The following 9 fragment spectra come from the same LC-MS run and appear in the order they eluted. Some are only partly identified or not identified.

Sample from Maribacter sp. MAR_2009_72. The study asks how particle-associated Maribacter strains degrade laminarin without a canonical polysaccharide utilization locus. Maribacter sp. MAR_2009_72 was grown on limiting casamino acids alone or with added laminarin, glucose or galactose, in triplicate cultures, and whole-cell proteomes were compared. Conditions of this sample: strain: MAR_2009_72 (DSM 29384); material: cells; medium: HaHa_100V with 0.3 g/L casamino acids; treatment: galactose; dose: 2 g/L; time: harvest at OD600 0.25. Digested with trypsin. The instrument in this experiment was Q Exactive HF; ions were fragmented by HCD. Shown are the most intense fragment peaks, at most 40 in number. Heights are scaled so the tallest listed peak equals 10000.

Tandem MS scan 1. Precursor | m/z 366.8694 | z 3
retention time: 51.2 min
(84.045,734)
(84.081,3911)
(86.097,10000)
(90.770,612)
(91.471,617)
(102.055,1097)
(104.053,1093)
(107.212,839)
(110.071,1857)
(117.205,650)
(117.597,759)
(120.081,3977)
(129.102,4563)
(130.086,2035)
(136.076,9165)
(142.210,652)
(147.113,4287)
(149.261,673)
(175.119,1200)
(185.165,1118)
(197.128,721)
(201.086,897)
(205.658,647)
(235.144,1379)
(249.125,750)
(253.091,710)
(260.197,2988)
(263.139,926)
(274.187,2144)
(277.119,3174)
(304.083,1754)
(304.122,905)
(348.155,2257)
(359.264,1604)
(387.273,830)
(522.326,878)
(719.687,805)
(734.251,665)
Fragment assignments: 147.113 y1 +K, 260.197 y2 +L, 359.264 y3 +V, 522.326 y4 +Y, 277.119 b2 +FE, 348.155 b3 +A, 129.102 y1-18, 130.086 y1-17, 249.125 a2, 201.086 int. EA, 235.144 int. VY-28, 263.139 int. VY, 84.045 E-18 immonium, 84.081 K-17 immonium, 86.097 L/I immonium, 102.055 E immonium, 120.081 F immonium, 136.076 Y immonium
Best match: FEAEVYVLK via the M+1 peak
Est. probability: 99%
Close rivals: none found
Matched intensity: 74% | Precursor neutral mass: 1097.586 Da (M+1 peak) | Residues the ladder does not order: F1-E2, E4-V5

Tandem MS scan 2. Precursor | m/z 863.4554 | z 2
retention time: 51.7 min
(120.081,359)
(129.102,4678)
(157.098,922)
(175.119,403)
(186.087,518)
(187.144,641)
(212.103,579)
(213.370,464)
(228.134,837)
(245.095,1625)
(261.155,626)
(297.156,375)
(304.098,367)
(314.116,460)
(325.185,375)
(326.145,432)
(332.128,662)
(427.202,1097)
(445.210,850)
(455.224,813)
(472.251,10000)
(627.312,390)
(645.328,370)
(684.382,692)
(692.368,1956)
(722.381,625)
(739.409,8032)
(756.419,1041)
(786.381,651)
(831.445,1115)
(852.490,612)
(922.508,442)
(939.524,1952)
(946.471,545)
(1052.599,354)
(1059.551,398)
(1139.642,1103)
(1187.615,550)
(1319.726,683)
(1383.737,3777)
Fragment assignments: 261.155 y2 +NK, 472.251 y4 +PN, 739.409 y7 +PGI, 852.490 y8 +I, 939.524 y9 +S, 1139.642 y11 +SI, 1383.737 y13 +PM(ox), 692.368 y13^2, 157.098 b2 +GV, 228.134 b3 +A, 786.381 b8, 455.224 y4-17, 722.381 y7-17, 1319.726 y13-64, 129.102 a2, 186.087 int. AN, 212.103 int. NP, 245.095 int. PM(ox), 314.116 int. PM(ox)S-18, 325.185 int. IPN, 326.145 int. PNN, 332.128 int. PM(ox)S, 445.210 int. PM(ox)SI, 645.328 int. PM(ox)SISI
Best match: GVANPM(ox)SISIPGIPNNK via the M+1 peak
Est. probability: 99%
Close rivals: none found
Matched intensity: 82% | Precursor neutral mass: 1724.896 Da (M+1 peak) | Residues the ladder does not order: G1-V2, P5-M6, S7-I8, P11-I13, P14-N15, N16-K17

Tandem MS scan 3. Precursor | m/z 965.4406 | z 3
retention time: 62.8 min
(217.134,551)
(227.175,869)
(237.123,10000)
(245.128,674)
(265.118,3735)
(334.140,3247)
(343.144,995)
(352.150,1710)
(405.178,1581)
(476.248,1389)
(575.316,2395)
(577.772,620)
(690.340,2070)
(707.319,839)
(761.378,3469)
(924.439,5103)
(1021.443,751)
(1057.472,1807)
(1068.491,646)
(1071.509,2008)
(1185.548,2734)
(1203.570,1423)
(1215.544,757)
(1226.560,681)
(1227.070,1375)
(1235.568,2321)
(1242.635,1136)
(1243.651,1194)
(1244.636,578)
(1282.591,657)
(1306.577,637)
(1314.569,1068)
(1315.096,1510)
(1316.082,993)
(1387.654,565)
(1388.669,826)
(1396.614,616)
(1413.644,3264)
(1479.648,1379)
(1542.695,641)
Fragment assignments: 476.248 y4, 575.316 y5 +V, 690.340 y6 +D, 761.378 y7 +A, 924.439 y8 +Y, 1071.509 y9 +F, 1185.548 y10 +N, 1413.644 y12 +PM, 707.319 y12^2, 1542.695 y13 +E, 1021.443 y17^2, 1235.568 y21^2, 265.118 b2 +TY, 352.150 b3 +S, 1203.570 b11, 1479.648 b13 +M(ox)E, 1396.614 y12-17, 1226.560 y21-18^2, 1227.070 y21-17^2, 334.140 b3-18, 405.178 b4-18, 1057.472 b18-18^2, 237.123 a2, 217.134 int. PF-28, 245.128 int. PF, 343.144 int. PMN
Best match: TYSAPFLAHNTM(ox)EPMNFYADVTAER via the M+2 peak
Est. probability: 99%
Close rivals: none found
Matched intensity: 82% | Precursor neutral mass: 2893.300 Da (M+2 peak) | Residues the ladder does not order: T1-Y2, P5-A8, H9-T11, P14-M15, T22-R25

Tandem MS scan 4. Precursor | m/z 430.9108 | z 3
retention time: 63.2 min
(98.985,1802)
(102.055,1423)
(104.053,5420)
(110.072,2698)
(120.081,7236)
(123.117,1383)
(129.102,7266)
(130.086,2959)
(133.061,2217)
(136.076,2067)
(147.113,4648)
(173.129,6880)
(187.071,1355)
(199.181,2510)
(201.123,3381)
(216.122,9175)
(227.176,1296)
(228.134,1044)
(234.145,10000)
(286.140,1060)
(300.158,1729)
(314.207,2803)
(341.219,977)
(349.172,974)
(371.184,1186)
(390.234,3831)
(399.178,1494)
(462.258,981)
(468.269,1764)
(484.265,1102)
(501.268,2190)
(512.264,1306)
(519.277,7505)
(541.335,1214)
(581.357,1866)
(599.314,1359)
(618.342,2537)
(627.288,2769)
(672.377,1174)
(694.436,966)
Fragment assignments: 147.113 y1 +K, 234.145 y2 +S, 390.234 y4 +GV, 519.277 y5 +E, 618.342 y6 +V, 201.123 b2 +SL, 314.207 b3 +I, 541.335 b5 +LN, 672.377 b6 +M, 129.102 y1-18, 130.086 y1-17, 501.268 y5-18, 173.129 a2, 187.071 int. EG, 199.181 int. LI-28, 227.176 int. LI, 228.134 int. LN, 286.140 int. VEG, 341.219 int. ILN, 102.055 E immonium, 104.053 M immonium
Best match: SLILNMVEGVSK via the M+1 peak
Est. probability: 99%
Close rivals: none found
Matched intensity: 62% | Precursor neutral mass: 1289.711 Da (M+1 peak) | Residues the ladder does not order: S1-L2, L4-N5, G9-V10

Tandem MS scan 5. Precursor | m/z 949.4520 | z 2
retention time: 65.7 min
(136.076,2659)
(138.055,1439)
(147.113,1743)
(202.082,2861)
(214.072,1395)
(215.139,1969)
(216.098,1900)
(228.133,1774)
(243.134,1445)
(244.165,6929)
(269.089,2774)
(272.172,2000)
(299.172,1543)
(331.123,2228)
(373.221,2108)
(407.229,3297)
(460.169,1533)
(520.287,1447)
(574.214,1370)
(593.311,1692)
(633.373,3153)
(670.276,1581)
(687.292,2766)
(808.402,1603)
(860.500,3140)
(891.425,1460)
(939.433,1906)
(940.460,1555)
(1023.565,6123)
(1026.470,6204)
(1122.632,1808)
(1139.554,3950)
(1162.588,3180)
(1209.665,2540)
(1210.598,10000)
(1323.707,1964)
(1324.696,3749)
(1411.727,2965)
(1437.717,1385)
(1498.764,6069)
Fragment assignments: 147.113 y1 +K, 244.165 y2 +P, 407.229 y3 +Y, 593.311 y4 +W, 808.402 y6 +SQ, 939.433 y7 +M, 1026.470 y8 +S, 1139.554 y9 +L, 1210.598 y10 +A, 1437.717 y12 +NI, 202.082 b2 +NS, 331.123 b3 +E, 460.169 b4 +E, 574.214 b5 +N, 687.292 b6 +I, 670.276 b6-17, 216.098 int. SQ, 228.133 int. NI, 299.172 int. NIA, 136.076 Y immonium
Best match: NSEENIALSMSQWYPK via the M+1 peak
Est. probability: 99%
Close rivals: none found
Matched intensity: 53% | Precursor neutral mass: 1896.889 Da (M+1 peak) | Residues the ladder does not order: N1-S2, S11-Q12

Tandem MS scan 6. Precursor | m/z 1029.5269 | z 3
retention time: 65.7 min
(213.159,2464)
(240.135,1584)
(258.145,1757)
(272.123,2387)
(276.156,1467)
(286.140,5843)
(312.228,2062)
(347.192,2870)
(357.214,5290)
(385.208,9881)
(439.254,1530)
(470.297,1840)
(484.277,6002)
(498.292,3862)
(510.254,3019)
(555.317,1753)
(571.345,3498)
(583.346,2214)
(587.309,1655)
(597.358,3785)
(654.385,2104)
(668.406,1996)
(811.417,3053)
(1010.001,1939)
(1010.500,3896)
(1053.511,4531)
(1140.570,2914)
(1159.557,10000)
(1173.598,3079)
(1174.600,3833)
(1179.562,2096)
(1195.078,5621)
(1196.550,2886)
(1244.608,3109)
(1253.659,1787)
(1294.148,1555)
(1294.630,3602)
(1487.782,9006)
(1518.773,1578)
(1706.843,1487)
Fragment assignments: 276.156 y2 +EK, 347.192 y3 +A, 510.254 y4 +Y, 811.417 y7 +STL, 1140.570 y10 +TLD, 1253.659 y11 +I, 1518.773 y14 +GHA, 1706.843 y16 +GM, 1010.001 y19^2 +PQS, 1053.511 y20^2 +S, 1159.557 y22^2 +PD, 1195.078 y23^2 +A, 1244.608 y24^2 +V, 1294.148 y25^2 +V, 286.140 b3 +IGD, 385.208 b4 +V, 498.292 b5 +I, 597.358 b6 +V, 258.145 a3, 357.214 a4, 470.297 a5, 213.159 int. VI, 272.123 int. GDV, 312.228 int. VIV, 1010.500 y19^2 iso1
Best match: IGDVIVVAPDSPQSGMGHAITLDSTLYAEK via the M+2 peak
Est. probability: 99%
Close rivals: none found
Matched intensity: 65% | Precursor neutral mass: 3085.559 Da (M+2 peak) | Residues the ladder does not order: I1-D3, P9-D10, P12-S14, G15-M16, G17-A19, T21-D23, S24-L26, E29-K30

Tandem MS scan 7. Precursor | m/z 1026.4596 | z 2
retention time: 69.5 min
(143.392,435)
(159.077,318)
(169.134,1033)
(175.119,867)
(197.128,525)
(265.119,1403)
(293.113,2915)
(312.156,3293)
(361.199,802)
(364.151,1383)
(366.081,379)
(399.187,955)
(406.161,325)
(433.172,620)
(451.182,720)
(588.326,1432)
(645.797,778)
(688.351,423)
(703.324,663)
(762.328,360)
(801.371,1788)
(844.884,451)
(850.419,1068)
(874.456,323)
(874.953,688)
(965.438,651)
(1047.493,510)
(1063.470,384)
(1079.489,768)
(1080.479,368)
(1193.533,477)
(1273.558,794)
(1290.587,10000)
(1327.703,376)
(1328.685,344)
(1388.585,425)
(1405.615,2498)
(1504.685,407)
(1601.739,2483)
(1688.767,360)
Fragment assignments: 175.119 y1 +R, 361.199 y2 +W, 588.326 y4 +NL, 850.419 y6 +FN(deam), 1079.489 y8 +ND, 1193.533 y9 +N, 1290.587 y10 +P, 645.797 y10^2, 1405.615 y11 +D, 1504.685 y12 +V, 1601.739 y13 +P, 801.371 y13^2, 1688.767 y14 +S, 844.884 y14^2, 293.113 b2 +YE, 364.151 b3 +A, 451.182 b4 +S, 762.328 b7 +PVD, 1273.558 y10-17, 1388.585 y11-17, 433.172 b4-18, 265.119 a2, 159.077 int. AS, 169.134 int. PV-28, 197.128 int. PV, 312.156 int. PVD, 399.187 int. SPVD
Best match: YEASPVDPNNDFN(deam)NLWR
Est. probability: 95%
Close rivals: none found
Matched intensity: 87% | Precursor neutral mass: 2050.905 Da | Residues the ladder does not order: Y1-E2, N10-D11, F12-N13, N14-L15

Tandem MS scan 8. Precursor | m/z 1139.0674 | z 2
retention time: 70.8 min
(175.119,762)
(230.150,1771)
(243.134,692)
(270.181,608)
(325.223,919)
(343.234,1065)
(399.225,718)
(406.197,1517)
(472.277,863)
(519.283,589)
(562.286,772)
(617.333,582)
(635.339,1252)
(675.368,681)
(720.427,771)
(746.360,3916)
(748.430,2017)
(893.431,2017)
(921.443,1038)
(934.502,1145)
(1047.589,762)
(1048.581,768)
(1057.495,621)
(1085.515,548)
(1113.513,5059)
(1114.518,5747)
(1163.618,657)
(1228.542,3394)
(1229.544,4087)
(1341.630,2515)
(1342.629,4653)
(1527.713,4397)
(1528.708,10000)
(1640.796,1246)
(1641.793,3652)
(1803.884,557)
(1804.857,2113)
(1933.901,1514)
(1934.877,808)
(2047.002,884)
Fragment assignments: 175.119 y1 +R, 746.360 y6, 893.431 y7 +F, 1113.513 y9 +GY, 1228.542 y10 +D, 1341.630 y11 +L, 1527.713 y12 +W, 1640.796 y13 +I, 230.150 b2 +TK, 343.234 b3 +L, 472.277 b4 +E, 635.339 b5 +Y, 748.430 b6 +I, 934.502 b7 +W, 1047.589 b8 +L, 325.223 b3-18, 617.333 b5-18, 720.427 a6, 243.134 int. LE, 406.197 int. LEY, 519.283 int. LEYI, 1114.518 y9 iso1, 1229.544 y10 iso1, 1342.629 y11 iso1, 1528.708 y12 iso1, 1641.793 y13 iso1
Best match: TKLEYIWLDGYFPTQNMR via the M+2 peak
Est. probability: 99%
Close rivals: none found
Matched intensity: 84% | Precursor neutral mass: 2276.120 Da (M+2 peak) | Residues the ladder does not order: T1-K2, G10-Y11, P13-M17

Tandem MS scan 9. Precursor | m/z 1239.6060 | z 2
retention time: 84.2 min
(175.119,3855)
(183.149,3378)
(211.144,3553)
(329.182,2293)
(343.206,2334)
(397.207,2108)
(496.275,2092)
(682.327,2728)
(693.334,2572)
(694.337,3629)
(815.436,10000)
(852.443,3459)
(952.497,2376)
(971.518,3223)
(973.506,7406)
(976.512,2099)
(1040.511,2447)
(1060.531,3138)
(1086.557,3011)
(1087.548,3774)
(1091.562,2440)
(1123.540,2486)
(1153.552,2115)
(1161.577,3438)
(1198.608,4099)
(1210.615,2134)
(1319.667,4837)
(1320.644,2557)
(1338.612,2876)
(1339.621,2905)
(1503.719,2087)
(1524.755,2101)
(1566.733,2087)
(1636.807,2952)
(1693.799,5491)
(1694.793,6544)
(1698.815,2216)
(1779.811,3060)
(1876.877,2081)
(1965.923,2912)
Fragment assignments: 175.119 y1 +R, 1338.612 y12, 1566.733 y14 +EV, 1779.811 y17 +GGV, 329.182 b4, 1339.621 y12 iso1
Best match: SAIGIAGGAGGVEVADDESEVLSAFR via the M+1 peak
Est. probability: 60%
Close rivals: none found
Precursor neutral mass: 2477.197 Da (M+1 peak)